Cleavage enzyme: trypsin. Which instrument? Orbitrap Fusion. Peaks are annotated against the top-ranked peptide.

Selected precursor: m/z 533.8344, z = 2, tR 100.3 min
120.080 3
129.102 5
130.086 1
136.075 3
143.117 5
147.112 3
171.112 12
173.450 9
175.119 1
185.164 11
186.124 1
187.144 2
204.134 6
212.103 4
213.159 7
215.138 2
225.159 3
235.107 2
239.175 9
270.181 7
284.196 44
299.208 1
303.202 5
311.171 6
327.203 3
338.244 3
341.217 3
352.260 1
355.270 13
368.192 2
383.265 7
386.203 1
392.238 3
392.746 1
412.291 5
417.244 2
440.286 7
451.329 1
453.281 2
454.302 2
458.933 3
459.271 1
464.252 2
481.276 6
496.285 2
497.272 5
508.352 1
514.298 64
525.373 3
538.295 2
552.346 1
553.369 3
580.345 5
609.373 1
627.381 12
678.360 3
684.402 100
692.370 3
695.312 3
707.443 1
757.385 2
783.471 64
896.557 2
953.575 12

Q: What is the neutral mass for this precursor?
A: The expression (m/z − 1.00728) × 2 evaluates to 1065.654 Da.

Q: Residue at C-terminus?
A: That is lysine (K).

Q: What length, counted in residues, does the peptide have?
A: The peptide has 11 residues.

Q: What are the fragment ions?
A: 129.102 -> y1-H2O; 130.086 -> y1-NH3; 143.117 -> a2; 147.112 -> y1; 171.112 -> b2; 185.164 -> internal-IV-CO; 186.124 -> y2-H2O; 204.134 -> y2; 212.103 -> internal-PN; 213.159 -> internal-IV; 270.181 -> internal-GIV; 284.196 -> b3; 303.202 -> y3; 311.171 -> internal-PNV; 327.203 -> internal-GIVG; 355.270 -> a4; 368.192 -> internal-PNVG; 383.265 -> b4; 392.238 -> y8^2+; 412.291 -> a5; 417.244 -> y4; 440.286 -> b5; 497.272 -> y5-NH3; 514.298 -> y5; 525.373 -> a6; 553.369 -> b6; 627.381 -> y6; 684.402 -> y7; 783.471 -> y8; 896.557 -> y9; 953.575 -> y10

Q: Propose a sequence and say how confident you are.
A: LGIVGLPNVGK, probability 99%